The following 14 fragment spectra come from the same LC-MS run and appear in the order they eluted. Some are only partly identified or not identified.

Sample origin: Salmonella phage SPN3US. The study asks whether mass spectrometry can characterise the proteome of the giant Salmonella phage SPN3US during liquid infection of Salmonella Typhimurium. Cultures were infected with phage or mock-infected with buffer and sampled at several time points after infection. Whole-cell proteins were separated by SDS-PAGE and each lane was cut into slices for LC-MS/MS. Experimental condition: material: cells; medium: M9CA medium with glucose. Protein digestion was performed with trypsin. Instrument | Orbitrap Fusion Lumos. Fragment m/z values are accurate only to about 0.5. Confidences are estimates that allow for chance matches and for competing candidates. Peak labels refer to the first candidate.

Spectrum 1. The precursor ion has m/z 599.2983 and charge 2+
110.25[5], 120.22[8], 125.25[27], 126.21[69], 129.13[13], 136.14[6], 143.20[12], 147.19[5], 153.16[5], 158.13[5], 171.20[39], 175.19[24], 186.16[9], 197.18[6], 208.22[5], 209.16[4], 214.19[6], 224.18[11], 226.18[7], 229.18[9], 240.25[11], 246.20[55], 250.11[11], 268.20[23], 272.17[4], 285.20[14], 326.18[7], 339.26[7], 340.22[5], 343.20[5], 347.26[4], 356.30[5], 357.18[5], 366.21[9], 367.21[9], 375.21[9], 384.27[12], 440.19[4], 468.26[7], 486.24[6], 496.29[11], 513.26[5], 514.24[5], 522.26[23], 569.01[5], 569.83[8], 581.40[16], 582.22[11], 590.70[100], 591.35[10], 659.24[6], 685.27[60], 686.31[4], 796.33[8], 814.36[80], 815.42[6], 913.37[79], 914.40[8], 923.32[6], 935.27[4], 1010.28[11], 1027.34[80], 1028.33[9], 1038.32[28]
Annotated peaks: {"y1 +R": 175.19, "y2 +A": 246.20, "y3 +E": 375.21, "y4 +F": 522.26, "y5 +Y": 685.27, "y5^2+": 343.20, "y6 +E": 814.36, "y7 +V": 913.37, "y8 +N": 1027.34, "b1 +[+42.0106]-K": 171.20, "b2 +N": 285.20, "b3 +V": 384.27, "b4 +E": 513.26, "y1-17": 158.13, "y2-17": 229.18, "y6-18": 796.33, "b2-17": 268.20, "b3-18": 366.21, "b3-17": 367.21, "b4-17": 496.29, "b5-17": 659.24, "a1": 143.20, "a3": 356.30, "p-18^2+": 590.70, "imm F": 120.22, "imm Y": 136.14, "y5 13C": 686.31, "y6 13C": 815.42, "y7 13C": 914.40, "y8 13C": 1028.33}
First choice: [+42.0106]-KNVEYFEAR - fairly confident, 90%
Calculated mass: 1196.5826 Da; Explained intensity: 67%

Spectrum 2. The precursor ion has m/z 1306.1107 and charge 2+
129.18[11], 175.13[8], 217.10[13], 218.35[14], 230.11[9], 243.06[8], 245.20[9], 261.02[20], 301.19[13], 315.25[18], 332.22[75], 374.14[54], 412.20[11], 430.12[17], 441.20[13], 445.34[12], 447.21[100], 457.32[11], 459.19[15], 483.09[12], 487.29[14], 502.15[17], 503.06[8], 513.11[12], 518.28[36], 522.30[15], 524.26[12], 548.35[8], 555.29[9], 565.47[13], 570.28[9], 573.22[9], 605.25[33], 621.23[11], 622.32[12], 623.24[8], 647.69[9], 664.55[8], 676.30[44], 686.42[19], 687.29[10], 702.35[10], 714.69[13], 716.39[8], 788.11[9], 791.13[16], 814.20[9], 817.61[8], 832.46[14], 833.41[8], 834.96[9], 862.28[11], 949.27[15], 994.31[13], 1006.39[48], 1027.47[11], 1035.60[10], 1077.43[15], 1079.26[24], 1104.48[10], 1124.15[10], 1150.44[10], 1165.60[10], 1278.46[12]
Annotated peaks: {"y3 +NAK": 332.22, "y4 +N[+0.9840]": 447.21, "y5 +A": 518.28, "y6 +S": 605.25, "y7 +A": 676.30, "y9 +AD": 862.28, "y10 +S": 949.27, "y11 +G": 1006.39, "y12 +A": 1077.43, "y20^2+": 1027.47, "b2 +LM": 245.20, "b3 +E": 374.14, "b4 +I": 487.29, "b6 +AQ": 686.42, "b10": 1150.44, "b11 +Q": 1278.46, "y4-17": 430.12, "a2": 217.10, "a4": 459.19, "b6 13C": 687.29}
First choice: LMEIAQQQHAQQQAGSADASAN[+0.9840]NAK - fairly confident, 90%; else LMEIAQQQHAQQQAGSADASANN[+0.9840]AK - doubtful, 10%
Calculated mass: 2610.2092 Da; Explained intensity: 53%

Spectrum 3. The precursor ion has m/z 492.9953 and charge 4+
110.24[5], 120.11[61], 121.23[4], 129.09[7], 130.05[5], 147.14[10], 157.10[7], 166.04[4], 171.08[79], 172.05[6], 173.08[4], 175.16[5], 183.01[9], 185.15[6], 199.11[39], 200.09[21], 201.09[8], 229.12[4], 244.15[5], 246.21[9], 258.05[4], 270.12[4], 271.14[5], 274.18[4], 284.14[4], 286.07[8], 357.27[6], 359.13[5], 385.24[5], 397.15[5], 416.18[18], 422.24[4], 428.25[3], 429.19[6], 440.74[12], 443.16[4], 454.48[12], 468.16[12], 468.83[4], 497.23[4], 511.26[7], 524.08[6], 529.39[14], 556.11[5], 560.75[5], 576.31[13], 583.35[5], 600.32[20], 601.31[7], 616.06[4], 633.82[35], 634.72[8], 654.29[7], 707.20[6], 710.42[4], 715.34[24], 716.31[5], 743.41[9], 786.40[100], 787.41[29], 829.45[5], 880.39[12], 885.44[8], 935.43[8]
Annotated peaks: {"y1 +K": 147.14, "y2 +V": 246.21, "y5 +SHI": 583.35, "y6 +C[+57.0215]": 743.41, "y7 +H": 880.39, "y7^2+": 440.74, "y10^2+ +GTI": 576.31, "y11^2+ +N[+0.9840]": 633.82, "y16^2+": 885.44, "y1-18": 129.09, "b2-17": 183.01, "b5-17": 468.16, "imm H": 110.24, "imm F": 120.11}
First choice: AQLGDAFN[+0.9840]GTIHC[+57.0215]SHIVK - confident, 98%
Calculated mass: 1967.9523 Da; Explained intensity: 27%; Source protein: Uncharacterized protein (SPN3US_0022, G5DEB5); Organism: Salmonella phage

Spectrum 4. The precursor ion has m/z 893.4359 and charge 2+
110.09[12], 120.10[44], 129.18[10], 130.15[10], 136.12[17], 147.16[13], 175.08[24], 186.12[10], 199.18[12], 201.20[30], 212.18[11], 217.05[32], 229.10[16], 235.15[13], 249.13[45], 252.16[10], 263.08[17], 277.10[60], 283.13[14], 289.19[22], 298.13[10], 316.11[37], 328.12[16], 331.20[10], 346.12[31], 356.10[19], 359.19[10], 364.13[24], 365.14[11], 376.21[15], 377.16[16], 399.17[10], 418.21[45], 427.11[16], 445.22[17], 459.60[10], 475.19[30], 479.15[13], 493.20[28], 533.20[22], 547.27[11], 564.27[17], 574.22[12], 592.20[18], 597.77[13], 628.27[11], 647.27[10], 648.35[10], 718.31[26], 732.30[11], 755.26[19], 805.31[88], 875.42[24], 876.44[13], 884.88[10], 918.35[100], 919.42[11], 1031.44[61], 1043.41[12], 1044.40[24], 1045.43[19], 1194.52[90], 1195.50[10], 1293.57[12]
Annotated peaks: {"y1 +R": 175.08, "y3 +GG": 289.19, "y4 +E": 418.21, "y5 +D": 533.20, "y6 +K[+57.0215]": 718.31, "y7 +S": 805.31, "y8 +L": 918.35, "y9 +I": 1031.44, "y10 +Y": 1194.52, "y10^2+": 597.77, "y11 +V": 1293.57, "y11^2+": 647.27, "b2 +FE": 277.10, "b3 +S": 364.13, "b4 +E": 493.20, "b5 +V": 592.20, "b6 +Y": 755.26, "b3-18": 346.12, "b4-18": 475.19, "b5-18": 574.22, "a2": 249.13, "a5": 564.27, "imm Y": 136.12, "y8 13C": 919.42, "y10 13C": 1195.50}
First choice: FESEVYILSK[+57.0215]DEGGR - leaning, 75%

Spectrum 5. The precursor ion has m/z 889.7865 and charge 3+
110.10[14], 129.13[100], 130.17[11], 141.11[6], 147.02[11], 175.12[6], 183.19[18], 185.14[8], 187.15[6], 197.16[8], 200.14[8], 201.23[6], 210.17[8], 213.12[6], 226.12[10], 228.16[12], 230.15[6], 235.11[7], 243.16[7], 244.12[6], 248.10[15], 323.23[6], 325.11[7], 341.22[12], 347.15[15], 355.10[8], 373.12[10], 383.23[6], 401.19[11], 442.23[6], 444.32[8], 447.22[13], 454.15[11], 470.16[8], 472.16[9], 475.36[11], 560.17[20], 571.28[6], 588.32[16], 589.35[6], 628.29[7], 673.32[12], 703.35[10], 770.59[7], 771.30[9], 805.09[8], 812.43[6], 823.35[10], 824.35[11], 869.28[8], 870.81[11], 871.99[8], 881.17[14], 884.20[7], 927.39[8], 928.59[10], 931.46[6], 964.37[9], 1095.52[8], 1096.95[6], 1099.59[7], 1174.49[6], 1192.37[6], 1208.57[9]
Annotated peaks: {"y1 +K": 147.02, "y2 +T": 248.10, "y3 +V": 347.15, "y4 +K": 475.36, "y5 +L": 588.32, "y6 +D": 703.35, "y8 +ID": 931.46, "y11 +GAD": 1174.49, "y14^2+ +HND": 771.30, "y16^2+ +AE": 870.81, "y17^2+ +N[+0.9840]": 928.59, "y18^2+ +A": 964.37, "b2 +KV": 228.16, "b3 +L": 341.22, "b4 +E": 470.16, "b6 +SA": 628.29, "b8 +IA": 812.43, "b9 +N[+0.9840]": 927.39, "b17^2+": 869.28, "b21^2+": 1096.95, "y1-18": 129.13, "y2-18": 230.15, "y5-17": 571.28, "b2-18": 210.17, "b3-18": 323.23, "a2": 200.14, "a4": 442.23, "imm H": 110.10, "y5 13C": 589.35}
First choice: KVLESAIAN[+0.9840]AEHNDGADIDDLKVTK - fairly confident, 85%; else KVLESAIANAEHN[+0.9840]DGADIDDLKVTK - doubtful, 15%
Calculated mass: 2666.3399 Da; Explained intensity: 53%

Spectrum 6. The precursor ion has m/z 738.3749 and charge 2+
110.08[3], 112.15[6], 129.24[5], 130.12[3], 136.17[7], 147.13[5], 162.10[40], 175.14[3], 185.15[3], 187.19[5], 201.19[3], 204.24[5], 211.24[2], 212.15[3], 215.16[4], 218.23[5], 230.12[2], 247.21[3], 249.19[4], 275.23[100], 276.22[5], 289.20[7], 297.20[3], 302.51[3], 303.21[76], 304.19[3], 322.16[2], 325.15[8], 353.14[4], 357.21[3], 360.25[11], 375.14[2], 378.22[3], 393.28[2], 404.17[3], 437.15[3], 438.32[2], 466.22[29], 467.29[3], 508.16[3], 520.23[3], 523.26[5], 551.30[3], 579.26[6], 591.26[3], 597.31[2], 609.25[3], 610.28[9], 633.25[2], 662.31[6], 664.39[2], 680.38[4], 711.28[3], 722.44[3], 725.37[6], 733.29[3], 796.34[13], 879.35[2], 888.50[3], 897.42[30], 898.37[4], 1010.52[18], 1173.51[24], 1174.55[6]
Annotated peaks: {"y1 +K": 147.13, "y2 +A": 218.23, "y3 +A": 289.20, "y4 +A": 360.25, "y5 +Y": 523.26, "y6 +S": 610.28, "y7 +D": 725.37, "y8 +A": 796.34, "y9 +T": 897.42, "y10 +I": 1010.52, "y11 +Y": 1173.51, "b2 +[+26.0157]-IY": 303.21, "b3 +Y": 466.22, "b4 +I": 579.26, "b5 +T": 680.38, "y2-17": 201.19, "y9-18": 879.35, "b5-18": 662.31, "b6-18": 733.29, "a1": 112.15, "a2": 275.23, "a4": 551.30, "imm Y": 136.17, "b3 13C": 467.29, "y9 13C": 898.37, "y11 13C": 1174.55}
First choice: [+26.0157]-IYYITADSYAAAK - fairly confident, 85%
Calculated mass: 1474.7344 Da; Explained intensity: 71%

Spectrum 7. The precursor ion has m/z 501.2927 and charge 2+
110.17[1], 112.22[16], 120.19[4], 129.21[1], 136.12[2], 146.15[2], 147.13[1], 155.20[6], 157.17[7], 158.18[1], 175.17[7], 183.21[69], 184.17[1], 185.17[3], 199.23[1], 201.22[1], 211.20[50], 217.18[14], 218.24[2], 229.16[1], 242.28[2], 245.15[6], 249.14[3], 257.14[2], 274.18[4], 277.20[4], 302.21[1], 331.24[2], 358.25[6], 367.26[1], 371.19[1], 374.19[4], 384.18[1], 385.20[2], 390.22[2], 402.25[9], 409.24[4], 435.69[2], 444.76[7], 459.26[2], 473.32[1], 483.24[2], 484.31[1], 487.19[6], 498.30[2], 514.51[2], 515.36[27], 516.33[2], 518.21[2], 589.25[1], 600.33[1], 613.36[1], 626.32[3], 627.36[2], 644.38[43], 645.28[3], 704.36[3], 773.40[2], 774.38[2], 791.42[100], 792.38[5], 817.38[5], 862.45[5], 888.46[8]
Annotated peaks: no assignments
First choice: no peptide assigned

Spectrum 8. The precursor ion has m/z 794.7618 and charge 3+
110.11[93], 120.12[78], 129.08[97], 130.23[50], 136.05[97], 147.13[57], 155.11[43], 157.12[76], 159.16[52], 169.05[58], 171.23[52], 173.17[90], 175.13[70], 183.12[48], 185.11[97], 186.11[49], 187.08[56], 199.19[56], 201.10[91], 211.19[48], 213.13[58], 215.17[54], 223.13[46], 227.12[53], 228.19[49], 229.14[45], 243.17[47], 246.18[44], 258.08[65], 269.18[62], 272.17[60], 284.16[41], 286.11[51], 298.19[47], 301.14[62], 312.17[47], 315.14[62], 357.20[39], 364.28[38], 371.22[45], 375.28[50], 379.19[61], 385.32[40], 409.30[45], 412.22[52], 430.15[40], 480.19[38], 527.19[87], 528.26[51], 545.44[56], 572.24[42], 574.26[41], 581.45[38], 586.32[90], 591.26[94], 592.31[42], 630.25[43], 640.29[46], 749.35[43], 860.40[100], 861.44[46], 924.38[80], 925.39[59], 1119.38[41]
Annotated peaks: {"y1 +R": 175.13, "y3 +GM[+15.9949]": 379.19, "y5 +PD": 591.26, "y8 +GYL": 924.38, "b2 +VI": 213.13, "b3 +A": 284.16, "b10^2+": 545.44, "y1-18": 157.12, "a2": 185.11, "imm H": 110.11, "imm Y": 136.05, "y5 13C": 592.31, "y8 13C": 925.39}
First choice: VIANHLINVDLGVVGYLPDGM[+15.9949]R with an M+1 precursor - tentative, 50%

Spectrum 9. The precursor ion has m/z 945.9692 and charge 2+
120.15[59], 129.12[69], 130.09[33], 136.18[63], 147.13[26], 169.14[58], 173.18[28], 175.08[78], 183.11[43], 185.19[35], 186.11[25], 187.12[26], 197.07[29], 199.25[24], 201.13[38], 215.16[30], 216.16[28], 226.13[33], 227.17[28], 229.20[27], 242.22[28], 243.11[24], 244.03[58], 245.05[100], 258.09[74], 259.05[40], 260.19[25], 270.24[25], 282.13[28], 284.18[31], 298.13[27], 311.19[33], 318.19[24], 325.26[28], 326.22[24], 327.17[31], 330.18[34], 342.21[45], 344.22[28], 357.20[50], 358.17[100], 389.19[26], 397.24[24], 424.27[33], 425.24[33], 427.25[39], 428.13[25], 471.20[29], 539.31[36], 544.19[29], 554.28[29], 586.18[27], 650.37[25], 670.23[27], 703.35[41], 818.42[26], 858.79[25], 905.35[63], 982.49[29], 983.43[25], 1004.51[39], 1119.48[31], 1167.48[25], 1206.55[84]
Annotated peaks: {"y1 +R": 175.08, "y6": 703.35, "y7 +D": 818.42, "y8 +S": 905.35, "y9 +V": 1004.51, "y10 +D": 1119.48, "y11 +S": 1206.55, "b2 +N[+0.9840]E": 245.05, "b3 +L": 358.17, "b4 +L": 471.20, "b5 +D": 586.18, "y2-18": 270.24, "a3": 330.18}
First choice: N[+0.9840]ELLDVSDVSDTINSIR - fairly confident, 90%
Calculated mass: 1889.9218 Da; Explained intensity: 28%

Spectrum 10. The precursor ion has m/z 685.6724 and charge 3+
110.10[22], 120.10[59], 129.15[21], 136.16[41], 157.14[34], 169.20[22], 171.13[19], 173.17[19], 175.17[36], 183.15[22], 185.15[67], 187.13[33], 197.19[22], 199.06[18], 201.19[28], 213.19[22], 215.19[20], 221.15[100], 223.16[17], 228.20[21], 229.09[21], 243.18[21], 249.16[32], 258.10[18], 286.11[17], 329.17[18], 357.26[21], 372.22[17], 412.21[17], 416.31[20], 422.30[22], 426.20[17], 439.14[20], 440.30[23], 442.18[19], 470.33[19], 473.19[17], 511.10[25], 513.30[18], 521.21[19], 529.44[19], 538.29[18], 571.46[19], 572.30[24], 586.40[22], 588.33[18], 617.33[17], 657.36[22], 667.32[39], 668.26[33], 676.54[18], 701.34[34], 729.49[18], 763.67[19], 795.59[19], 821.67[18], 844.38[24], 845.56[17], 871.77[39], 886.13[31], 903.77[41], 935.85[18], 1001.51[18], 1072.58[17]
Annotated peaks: {"y1 +R": 175.17, "y3 +QL": 416.31, "y4 +L": 529.44, "y6 +SL": 729.49, "y7 +D": 844.38, "y10^3+ +HM[+15.9949]F": 426.20, "y13^2+ +SLN": 795.59, "y15^2+ +TD": 903.77, "b2 +TF": 249.16, "b13^2+": 763.67, "y1-18": 157.14, "a2": 221.15, "imm H": 110.10, "imm F": 120.10}
First choice: TFTDSLNHM[+15.9949]FDSLLQLR with an M+1 precursor - tentative, 50%

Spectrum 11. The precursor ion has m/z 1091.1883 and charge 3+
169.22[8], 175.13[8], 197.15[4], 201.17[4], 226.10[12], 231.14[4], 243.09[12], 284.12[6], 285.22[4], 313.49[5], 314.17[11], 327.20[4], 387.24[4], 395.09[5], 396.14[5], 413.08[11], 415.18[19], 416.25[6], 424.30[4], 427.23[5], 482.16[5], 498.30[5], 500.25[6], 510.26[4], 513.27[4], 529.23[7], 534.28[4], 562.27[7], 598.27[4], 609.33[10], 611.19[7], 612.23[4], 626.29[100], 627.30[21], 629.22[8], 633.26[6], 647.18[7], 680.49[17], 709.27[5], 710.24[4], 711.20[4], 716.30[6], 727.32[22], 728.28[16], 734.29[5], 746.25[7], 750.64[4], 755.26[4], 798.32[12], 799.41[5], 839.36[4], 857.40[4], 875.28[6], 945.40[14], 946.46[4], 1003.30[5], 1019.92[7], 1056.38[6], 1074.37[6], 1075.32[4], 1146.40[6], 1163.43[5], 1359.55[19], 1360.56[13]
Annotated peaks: {"y1 +R": 175.13, "y4 +PQE": 529.23, "y5 +P": 626.29, "y6 +T": 727.32, "y7 +A": 798.32, "y8 +F": 945.40, "y9 +W[+31.9898]": 1163.43, "y11 +PV": 1359.55, "y11^2+": 680.49, "b6": 647.18, "b7 +V": 746.25, "b8 +E": 875.28, "b9 +Q": 1003.30, "b10 +A": 1074.37, "y3-17": 415.18, "y5-17": 609.33, "y6-18": 709.27, "b3-18": 284.12, "b4-18": 413.08, "b6-18": 629.22, "b10-18": 1056.38, "y3-17 13C": 416.25, "y5 13C": 627.30, "y7 13C": 799.41, "y8 13C": 946.46, "b10 13C": 1075.32, "y11 13C": 1360.56}
First choice: EATESEVEQALQNAVNQAPVW[+31.9898]FATPPQER - fairly confident, 90%
Calculated mass: 3270.5429 Da; Explained intensity: 63%

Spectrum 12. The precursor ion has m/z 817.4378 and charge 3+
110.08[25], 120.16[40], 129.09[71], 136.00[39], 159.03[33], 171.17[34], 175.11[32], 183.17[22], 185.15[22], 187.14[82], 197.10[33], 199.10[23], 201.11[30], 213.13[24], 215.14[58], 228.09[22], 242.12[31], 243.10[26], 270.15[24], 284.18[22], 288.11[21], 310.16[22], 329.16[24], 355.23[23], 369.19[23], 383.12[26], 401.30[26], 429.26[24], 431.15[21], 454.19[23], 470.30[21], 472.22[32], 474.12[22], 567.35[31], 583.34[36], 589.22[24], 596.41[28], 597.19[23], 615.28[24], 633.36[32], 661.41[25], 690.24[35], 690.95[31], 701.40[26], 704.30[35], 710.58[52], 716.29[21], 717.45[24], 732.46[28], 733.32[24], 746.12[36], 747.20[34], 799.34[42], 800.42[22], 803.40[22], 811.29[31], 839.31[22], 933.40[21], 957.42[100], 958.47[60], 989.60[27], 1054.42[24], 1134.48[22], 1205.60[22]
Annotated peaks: {"y1 +R": 175.11, "y2 +L": 288.11, "y3 +I": 401.30, "y3^2+": 201.11, "y5 +VD": 615.28, "y7 +TS": 803.40, "y9 +PG": 957.42, "y16^2+": 933.40, "y18^2+ +EL": 1054.42, "y19^3+ +K": 746.12, "b2 +TL": 215.14, "b4 +KE": 472.22, "b10^2+": 633.36, "b11^2+ +N[+0.9840]": 690.95, "y2-18": 270.15, "b2-18": 197.10, "b4-18": 454.19, "b5-18": 567.35, "a2": 187.14, "imm H": 110.08, "imm W": 159.03, "y9 13C": 958.47}
First choice: TLKELEDWLHN[+0.9840]LPGTSVDILR - leaning, 70%; else TLKELEDWLHNLPGTSVDILR with an M+1 precursor - doubtful, 20%

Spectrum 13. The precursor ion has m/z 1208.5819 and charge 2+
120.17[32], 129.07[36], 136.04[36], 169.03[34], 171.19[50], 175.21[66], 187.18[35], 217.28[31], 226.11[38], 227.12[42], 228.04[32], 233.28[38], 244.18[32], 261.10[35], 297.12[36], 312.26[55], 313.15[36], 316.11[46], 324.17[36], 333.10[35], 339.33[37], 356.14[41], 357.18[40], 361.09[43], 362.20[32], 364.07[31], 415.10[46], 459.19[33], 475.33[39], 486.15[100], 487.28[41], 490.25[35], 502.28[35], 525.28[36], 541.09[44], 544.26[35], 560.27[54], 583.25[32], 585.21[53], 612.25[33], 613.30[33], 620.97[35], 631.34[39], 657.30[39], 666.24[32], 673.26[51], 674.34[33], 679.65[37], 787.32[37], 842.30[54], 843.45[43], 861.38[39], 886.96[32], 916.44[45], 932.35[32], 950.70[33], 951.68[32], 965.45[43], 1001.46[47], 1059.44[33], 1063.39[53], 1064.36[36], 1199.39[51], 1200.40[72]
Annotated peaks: {"y1 +R": 175.21, "y3 +GE": 361.09, "y5 +AQ": 560.27, "y6 +L": 673.26, "y8 +ST": 861.38, "y9 +A": 932.35, "y10 +M": 1063.39, "y11 +H": 1200.40, "y14^2+ +MLE": 787.32, "y17^2+ +VKE": 965.45, "b2 +AV": 171.19, "b4 +ED": 415.10, "b5 +A": 486.15, "b6 +V": 585.21, "b8 +KE": 842.30, "p-18^2+": 1199.39, "b5 13C": 487.28, "y10 13C": 1064.36}
First choice: AVEDAVKEMLEHMASTLAQGER with an M+1 precursor - confident, 99%
Calculated mass: 2414.1570 Da; Explained intensity: 35%

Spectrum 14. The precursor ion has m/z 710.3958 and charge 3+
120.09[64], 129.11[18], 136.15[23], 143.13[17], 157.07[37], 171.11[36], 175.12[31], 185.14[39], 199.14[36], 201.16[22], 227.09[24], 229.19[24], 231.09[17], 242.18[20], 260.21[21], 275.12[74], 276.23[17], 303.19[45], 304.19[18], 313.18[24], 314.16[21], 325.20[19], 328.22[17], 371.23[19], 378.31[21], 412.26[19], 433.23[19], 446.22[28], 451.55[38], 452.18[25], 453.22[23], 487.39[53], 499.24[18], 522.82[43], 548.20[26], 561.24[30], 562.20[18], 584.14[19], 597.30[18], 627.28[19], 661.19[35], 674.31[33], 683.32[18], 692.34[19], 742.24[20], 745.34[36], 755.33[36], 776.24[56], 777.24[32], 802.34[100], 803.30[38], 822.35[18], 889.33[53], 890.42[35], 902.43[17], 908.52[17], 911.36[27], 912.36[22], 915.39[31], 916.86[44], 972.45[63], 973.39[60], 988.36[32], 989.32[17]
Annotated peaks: {"y1 +R": 175.12, "y4 +SLA": 446.22, "y5 +D": 561.24, "y6 +I": 674.31, "y7 +A": 745.34, "y8 +G": 802.34, "y9 +L": 915.39, "y10 +G": 972.45, "b2 +[+26.0157]-LY": 303.19, "b4 +PV": 499.24, "b6 +GA": 627.28, "b7 +Q": 755.33, "b7^2+": 378.31, "b8 +F": 902.43, "b10^2+ +AA": 522.82, "y1-18": 157.07, "a2": 275.12, "imm F": 120.09, "y8 13C": 803.30}
First choice: [+26.0157]-LYPVGAQFAALGLGAIDSLAR - leaning, 80%